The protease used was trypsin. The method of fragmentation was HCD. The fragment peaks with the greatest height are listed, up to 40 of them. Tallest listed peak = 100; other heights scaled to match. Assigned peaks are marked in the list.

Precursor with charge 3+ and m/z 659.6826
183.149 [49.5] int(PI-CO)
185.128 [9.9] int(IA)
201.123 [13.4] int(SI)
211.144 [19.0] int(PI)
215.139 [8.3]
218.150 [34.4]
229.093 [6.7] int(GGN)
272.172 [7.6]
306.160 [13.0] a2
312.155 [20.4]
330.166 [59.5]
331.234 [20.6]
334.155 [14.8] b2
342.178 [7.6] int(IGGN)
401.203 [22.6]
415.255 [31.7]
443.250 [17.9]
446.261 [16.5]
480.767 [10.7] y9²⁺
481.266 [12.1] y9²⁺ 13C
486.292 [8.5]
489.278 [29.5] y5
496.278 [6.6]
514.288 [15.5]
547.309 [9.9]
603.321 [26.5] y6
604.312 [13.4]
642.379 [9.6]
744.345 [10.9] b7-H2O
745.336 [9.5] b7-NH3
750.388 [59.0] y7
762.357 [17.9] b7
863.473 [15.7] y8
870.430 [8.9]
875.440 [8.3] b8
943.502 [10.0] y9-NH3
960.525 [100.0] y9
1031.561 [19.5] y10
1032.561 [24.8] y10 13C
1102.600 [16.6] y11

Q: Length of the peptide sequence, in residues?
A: The peptide has 19 residues.

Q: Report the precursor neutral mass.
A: From (m/z − 1.00728) × 3 we get 1976.026 Da.

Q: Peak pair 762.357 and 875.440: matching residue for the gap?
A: The gap is 113.083, which matches leucine or isoleucine (L/I), residue mass 113.084.

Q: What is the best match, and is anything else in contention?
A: FWSIGGNIAAPIFNGGSLR (99%)